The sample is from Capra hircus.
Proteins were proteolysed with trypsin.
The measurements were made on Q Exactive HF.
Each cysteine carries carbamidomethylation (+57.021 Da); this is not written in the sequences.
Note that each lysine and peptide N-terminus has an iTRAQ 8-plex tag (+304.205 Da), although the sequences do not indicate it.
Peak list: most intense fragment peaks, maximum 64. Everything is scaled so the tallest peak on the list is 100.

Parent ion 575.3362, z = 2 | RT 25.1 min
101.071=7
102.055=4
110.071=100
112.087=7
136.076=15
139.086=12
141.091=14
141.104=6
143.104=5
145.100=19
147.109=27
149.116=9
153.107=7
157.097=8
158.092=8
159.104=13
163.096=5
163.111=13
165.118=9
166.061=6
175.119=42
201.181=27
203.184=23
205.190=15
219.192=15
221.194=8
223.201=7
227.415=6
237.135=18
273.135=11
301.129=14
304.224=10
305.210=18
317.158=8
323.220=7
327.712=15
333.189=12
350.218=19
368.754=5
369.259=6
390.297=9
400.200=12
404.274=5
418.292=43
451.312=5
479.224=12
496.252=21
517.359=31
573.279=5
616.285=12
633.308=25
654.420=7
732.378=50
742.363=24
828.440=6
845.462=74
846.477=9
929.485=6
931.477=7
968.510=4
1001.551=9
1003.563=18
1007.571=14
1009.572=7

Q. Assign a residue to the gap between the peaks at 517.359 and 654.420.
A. It works out to 137.061, which fits histidine (H) (residue mass 137.059).

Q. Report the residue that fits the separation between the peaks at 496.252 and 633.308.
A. Observed 137.056, residue mass 137.059, matched to histidine (H).

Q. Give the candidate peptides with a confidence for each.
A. IVHYGTR
Confidence: 0.90

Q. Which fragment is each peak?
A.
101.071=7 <none>
102.055=4 <none>
110.071=100 <imm. H>
112.087=7 <imm. R-NH3>
136.076=15 <imm. Y>
139.086=12 <none>
141.091=14 <none>
141.104=6 <none>
143.104=5 <none>
145.100=19 <none>
147.109=27 <none>
149.116=9 <none>
153.107=7 <none>
157.097=8 <none>
158.092=8 <y1-NH3>
159.104=13 <none>
163.096=5 <none>
163.111=13 <none>
165.118=9 <none>
166.061=6 <none>
175.119=42 <y1>
201.181=27 <none>
203.184=23 <none>
205.190=15 <none>
219.192=15 <none>
221.194=8 <none>
223.201=7 <none>
227.415=6 <none>
237.135=18 <none>
273.135=11 <none>
301.129=14 <none>
304.224=10 <none>
305.210=18 <intact tag>
317.158=8 <y5++>
323.220=7 <none>
327.712=15 <none>
333.189=12 <y3>
350.218=19 <none>
368.754=5 <none>
369.259=6 <none>
390.297=9 <a1>
400.200=12 <int VHY>
404.274=5 <none>
418.292=43 <b1>
451.312=5 <none>
479.224=12 <y4-NH3>
496.252=21 <y4>
517.359=31 <b2>
573.279=5 <none>
616.285=12 <y5-NH3>
633.308=25 <y5>
654.420=7 <b3>
732.378=50 <y6>
742.363=24 <none>
828.440=6 <none>
845.462=74 <none>
846.477=9 <none>
929.485=6 <none>
931.477=7 <none>
968.510=4 <none>
1001.551=9 <none>
1003.563=18 <none>
1007.571=14 <none>
1009.572=7 <none>

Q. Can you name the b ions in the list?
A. b1, b2 and b3.

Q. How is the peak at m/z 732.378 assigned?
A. Ion: y6. m/z: 732.378. Corresponds to the last 6 residues (VHYGTR), charge 1+.

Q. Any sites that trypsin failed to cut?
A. The peptide contains none.

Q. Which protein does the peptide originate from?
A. Complement C5 (A0A8C2PES8), residues 509 to 515; the same sequence is also encoded elsewhere (other genes: 1).